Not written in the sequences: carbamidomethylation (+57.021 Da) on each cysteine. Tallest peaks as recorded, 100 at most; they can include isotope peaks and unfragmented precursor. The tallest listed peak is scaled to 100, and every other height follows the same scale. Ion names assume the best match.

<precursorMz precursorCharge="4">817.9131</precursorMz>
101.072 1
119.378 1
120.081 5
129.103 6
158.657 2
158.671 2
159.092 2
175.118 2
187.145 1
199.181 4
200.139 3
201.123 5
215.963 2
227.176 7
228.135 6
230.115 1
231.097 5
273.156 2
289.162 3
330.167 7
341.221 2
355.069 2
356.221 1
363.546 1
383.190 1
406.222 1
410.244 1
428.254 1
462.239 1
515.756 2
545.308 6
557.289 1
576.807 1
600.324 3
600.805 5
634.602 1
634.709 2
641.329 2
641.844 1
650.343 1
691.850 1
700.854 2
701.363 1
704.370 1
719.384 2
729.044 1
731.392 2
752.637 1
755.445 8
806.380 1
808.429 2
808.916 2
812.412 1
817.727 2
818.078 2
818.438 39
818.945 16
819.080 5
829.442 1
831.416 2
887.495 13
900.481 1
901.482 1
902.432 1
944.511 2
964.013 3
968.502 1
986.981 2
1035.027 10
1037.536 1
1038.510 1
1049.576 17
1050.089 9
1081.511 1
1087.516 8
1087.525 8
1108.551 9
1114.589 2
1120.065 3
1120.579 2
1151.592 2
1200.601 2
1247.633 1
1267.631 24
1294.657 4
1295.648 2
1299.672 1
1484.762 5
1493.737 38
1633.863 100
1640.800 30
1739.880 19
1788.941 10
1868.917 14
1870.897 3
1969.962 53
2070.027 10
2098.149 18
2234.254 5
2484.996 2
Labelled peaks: imm. Q at 101.072, imm. F at 120.081, imm. W at 159.092, y1 at 175.118, int TAG at 230.115, int VTE at 330.167, y3 at 462.239, b10++ at 515.756, b6 at 600.324, b12++ at 600.805, y10++ at 641.329, b13++ at 650.343, b14-H2O++ at 691.850, b14++ at 700.854, b8 at 831.416, b9 at 902.432, y17++ at 1035.027, b11 at 1087.516, y19++ at 1120.065, b12 at 1200.601, b13 at 1299.672, y12 at 1493.737, y13 at 1640.800, y14 at 1739.880, y15 at 1868.917, y16 at 1969.962
Likeliest peptide: KLTAGEACAQGLVTEVFPDSTFQKEVWTR
Assignment confidence: firm
Lower-ranked matches: n/a
Modifications: only the fixed ones
Formula: C145H226N38O46S
Monoisotopic mass: 3267.6234 Da
Intensity explained: 34%
Bonds covered: 14 of 28
Protein match: Enoyl-CoA delta isomerase 2 (ECI2, O75521)
Precursor neutral mass: 3267.623 Da
Residues whose order the peaks leave open: K1-E6, A7-C8, P18-D19, S20-V26, W27-T28

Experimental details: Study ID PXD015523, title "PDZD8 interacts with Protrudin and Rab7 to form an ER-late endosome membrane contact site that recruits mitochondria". Sample source (organism): Homo sapiens. Experimental condition: strain: HCT116; material: cells; treatment: DSP crosslinking; extract: immunoprecipitation, on-bead tryptic digest. Cleavage enzyme: trypsin. The mass spectrometer was Q Exactive Plus. Fragments with a clear isotope pattern were recalculated as singly charged ions.